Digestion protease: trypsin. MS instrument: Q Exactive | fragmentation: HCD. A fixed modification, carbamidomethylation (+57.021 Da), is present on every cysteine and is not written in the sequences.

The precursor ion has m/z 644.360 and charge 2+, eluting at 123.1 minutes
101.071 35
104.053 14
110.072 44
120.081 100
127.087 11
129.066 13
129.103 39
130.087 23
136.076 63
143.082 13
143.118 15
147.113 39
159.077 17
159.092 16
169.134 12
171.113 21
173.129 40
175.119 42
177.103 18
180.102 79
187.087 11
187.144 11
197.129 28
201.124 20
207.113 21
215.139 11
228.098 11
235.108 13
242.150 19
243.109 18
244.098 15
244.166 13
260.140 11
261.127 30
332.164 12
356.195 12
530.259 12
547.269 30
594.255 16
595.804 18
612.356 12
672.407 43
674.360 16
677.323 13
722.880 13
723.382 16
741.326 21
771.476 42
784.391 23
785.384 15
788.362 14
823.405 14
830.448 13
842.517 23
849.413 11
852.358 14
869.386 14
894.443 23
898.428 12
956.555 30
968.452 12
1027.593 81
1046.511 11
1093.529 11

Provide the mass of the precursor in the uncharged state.
Take the m/z, subtract 1.00728, multiply what remains by 2, and you get 1286.705 Da.

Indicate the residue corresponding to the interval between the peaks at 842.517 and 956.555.
The gap amounts to 114.038; the matching residue is asparagine (N) at residue mass 114.043.

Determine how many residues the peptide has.
12 amino acid residues.

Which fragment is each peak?
175.119 is y1 +R | 672.407 is y6 | 771.476 is y7 +V | 842.517 is y8 +A | 956.555 is y9 +N | 1027.593 is y10 +A | 261.127 is b2 +LM(+15.99) | 332.164 is b3 +A | 197.129 is b2-CH4SO | 242.150 is int. AVA | 356.195 is int. ANAV | 104.053 is immonium M

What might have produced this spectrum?
LM(+15.99)ANAVAELAIR (99%)